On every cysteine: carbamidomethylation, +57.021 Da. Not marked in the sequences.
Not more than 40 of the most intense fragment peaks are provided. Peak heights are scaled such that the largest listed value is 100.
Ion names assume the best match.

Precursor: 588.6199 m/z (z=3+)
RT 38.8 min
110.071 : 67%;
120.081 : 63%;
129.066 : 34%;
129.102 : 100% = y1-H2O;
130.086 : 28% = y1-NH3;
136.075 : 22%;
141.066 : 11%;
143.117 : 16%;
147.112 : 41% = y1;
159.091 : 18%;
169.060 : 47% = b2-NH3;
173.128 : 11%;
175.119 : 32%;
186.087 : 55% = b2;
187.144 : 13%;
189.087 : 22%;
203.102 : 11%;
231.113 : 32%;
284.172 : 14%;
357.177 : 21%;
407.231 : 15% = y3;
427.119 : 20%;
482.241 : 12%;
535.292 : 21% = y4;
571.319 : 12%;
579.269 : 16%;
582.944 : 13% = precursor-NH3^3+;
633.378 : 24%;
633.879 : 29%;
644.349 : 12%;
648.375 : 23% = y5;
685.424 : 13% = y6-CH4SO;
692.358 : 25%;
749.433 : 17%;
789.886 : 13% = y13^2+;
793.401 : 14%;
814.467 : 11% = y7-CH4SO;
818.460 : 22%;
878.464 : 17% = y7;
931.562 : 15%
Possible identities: {"GQEEKDAQETLQM[Oxidation]LK": "99%"}
Modifications: oxidation on M13 | Theoretical neutral mass: 1762.8407 Da | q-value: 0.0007 | Order taken from the database: G1-Q2, E3-Q8, E9-T10, M13-L14

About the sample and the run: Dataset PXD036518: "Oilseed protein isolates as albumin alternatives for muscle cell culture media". Conditions of this sample: organism: Brassica napus; material: rapeseed protein isolate; extract: alkaline extraction, acid precipitation, soluble at pH 7.2, ultrafiltration 3 kDa. Protease used: trypsin. Precursors were fragmented using HCD; instrument: Orbitrap Exploris 480.